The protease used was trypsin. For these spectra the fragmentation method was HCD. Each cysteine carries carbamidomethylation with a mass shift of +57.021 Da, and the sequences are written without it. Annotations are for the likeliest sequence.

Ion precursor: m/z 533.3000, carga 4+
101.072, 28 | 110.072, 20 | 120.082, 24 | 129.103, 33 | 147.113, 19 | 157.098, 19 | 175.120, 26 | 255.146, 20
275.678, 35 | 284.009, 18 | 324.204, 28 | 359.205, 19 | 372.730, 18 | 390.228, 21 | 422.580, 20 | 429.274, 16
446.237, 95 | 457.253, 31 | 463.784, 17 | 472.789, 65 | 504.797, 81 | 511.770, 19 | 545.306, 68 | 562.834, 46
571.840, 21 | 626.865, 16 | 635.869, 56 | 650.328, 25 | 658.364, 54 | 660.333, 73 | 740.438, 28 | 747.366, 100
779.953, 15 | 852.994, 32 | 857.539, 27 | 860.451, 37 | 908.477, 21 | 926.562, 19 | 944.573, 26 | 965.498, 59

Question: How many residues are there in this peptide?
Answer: 20 residues long.

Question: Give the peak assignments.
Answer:
* 747.366 = y7+
* 446.237 = y4+
* 660.333 = y6+
* 545.306 = y5+
* 472.789 = b9++
* 635.869 = b12++
* 562.834 = b11-H2O++
* 860.451 = y8+
* 275.678 = b5++
* 101.072 = Q immonium
* 324.204 = b6++
* 857.539 = b8+
* 944.573 = b9+
* 175.120 = y1+
* 571.840 = b11++
* 255.146 = y2-NH3+
* 359.205 = y3+
* 926.562 = b9-H2O+
* 372.730 = b7++
* 463.784 = b9-H2O++
* 429.274 = b8++
* 626.865 = b12-H2O++

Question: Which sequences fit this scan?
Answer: RKAPPPPISPTQLSDVSSPR
How sure: 99%

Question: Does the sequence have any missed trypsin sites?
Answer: Cleavage did not occur after R1 and K2; the total is 2.